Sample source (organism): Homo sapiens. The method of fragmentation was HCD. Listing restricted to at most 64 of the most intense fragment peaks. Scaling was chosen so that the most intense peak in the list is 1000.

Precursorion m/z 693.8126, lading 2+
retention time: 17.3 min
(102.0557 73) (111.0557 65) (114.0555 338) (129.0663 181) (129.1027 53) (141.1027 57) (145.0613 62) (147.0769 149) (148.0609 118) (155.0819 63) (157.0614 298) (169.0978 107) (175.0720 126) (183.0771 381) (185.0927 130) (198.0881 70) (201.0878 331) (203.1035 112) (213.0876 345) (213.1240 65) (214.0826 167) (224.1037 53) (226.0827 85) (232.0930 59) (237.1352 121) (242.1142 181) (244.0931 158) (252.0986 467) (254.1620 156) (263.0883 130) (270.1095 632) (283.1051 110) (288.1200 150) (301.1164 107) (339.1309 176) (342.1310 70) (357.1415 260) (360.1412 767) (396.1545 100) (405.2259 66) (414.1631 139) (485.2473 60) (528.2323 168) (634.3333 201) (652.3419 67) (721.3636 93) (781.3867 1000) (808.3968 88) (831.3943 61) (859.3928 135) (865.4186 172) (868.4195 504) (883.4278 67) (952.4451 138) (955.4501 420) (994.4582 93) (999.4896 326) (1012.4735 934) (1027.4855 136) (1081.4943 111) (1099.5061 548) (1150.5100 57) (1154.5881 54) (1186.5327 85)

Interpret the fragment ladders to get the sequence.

The precursor has m/z 693.8126 and charge 2+, which gives a neutral mass of 1385.611 Da.

y ladder from the C-terminus, baseline water + proton = 19.018:
y1 148.0609: +129.0431 = E
y2 263.0883: +115.0274 = D
y3 360.1412: +97.0529 = P
y5 528.2323: +168.0911 = perhaps A + P (order unknown)
y7 781.3867: +253.1544 = perhaps P + R (order unknown)
y8 868.4195: +87.0328 = S
y9 955.4501: +87.0306 = S
y10 1012.4735: +57.0234 = G
y11 1099.5061: +87.0326 = S
y12 1186.5327: +87.0266 = S
From the last y ion to the intact peptide (MH+): 200.09 = perhaps A + E (order unknown)

For the b series, read from the N-terminus and start from a proton (1.007):
b1 114.0555: +113.0482 = A with the terminal +42.01
b2 201.0878: +87.0323 = S
b3 288.1200: +87.0322 = S
b? 859.3928: +571.2728 = residues not identified by this step
b? 1027.4855: +168.0927 = perhaps A + P (order unknown)
Interval from the last b ion to the full peptide (MH+ less H2O): 341.12 = residues not identified by this step

Combined: (+42.01)-ASSSGSS[253.1544 Da][168.0927 Da]PDE. These steps give only the mass of each gap.

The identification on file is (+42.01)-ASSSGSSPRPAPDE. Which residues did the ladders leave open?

- PR: calculated 253.154, observed 253.1544
- PA: calculated 168.090, observed 168.0927
Whole peptide: calculated 1385.606 Da, measured 1385.611.

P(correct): 0.99
Fragment matches: imm. E at 102.0557; b1 at 114.0555; int. PA-CO at 141.1027; int. SG at 145.0613; int. SS-CO at 147.0769; y1 at 148.0609; int. SS-H2O at 157.0614; int. PA at 169.0978; int. SS at 175.0720; b2-H2O at 183.0771; int. SP at 185.0927; b2 at 201.0878; int. PD at 213.0876; int. SSG-H2O at 214.0826; int. SSG at 232.0930; int. PR at 254.1620; y2 at 263.0883; b3-H2O at 270.1095; b3 at 288.1200; y3-H2O at 342.1310; b4-H2O at 357.1415; y3 at 360.1412; b5-H2O at 414.1631; y5 at 528.2323; int. PRPAPD at 634.3333; y7 at 781.3867; a9 at 831.3943; b9 at 859.3928; y8 at 868.4195; y9 at 955.4501; y10-H2O at 994.4582; a11 at 999.4896; y10 at 1012.4735; b11 at 1027.4855; y11-H2O at 1081.4943; y11 at 1099.5061; y12 at 1186.5327